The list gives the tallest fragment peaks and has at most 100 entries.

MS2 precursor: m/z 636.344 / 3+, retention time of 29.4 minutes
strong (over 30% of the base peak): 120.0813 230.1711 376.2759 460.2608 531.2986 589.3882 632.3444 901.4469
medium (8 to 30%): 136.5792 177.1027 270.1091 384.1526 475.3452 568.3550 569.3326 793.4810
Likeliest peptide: (tmt)-TEATPGDNVGFNVK(tmt) - 99%
Chemical formula: C78[13C]8H137N19[15N]2O27; Theoretical neutral mass: 1906.0202 Da; Backbone bonds with an ion: 8 of 13; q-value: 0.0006; Protein match: Elongation factor 1-alpha (eef1a, Q92005); Protein positions: 300-313; Protein's organism: Danio rerio; Neutral mass: 1906.010 Da
Fragment assignments: 632.3444 = b4, 376.2759 = y1, 230.1711 = tag ion, 531.2986 = b3, 120.0813 = imm F, 589.3882 = y3, 901.4469 = b7, 460.2608 = b2, 384.1526 = internal PGDN, 475.3452 = y2, 793.4810 = y5, 270.1091 = internal PGD

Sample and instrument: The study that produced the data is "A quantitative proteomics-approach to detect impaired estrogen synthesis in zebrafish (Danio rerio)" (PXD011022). The origin of the sample is Danio rerio. Zebrafish were exposed for 21 days to the aromatase inhibitor fadrozole at 0, 0.1, 1 and 10 µg/L in a fish short-term reproduction assay to link aromatase inhibition with reproductive effects. Liver and gonad proteomes of each sex were quantified by TMT-6plex, with the dose groups and replicates pooled into one multiplexed run per tissue. Recorded for this sample: material: liver; time: 21 days exposure. Digest: trypsin. The mass spectrometer was Q Exactive.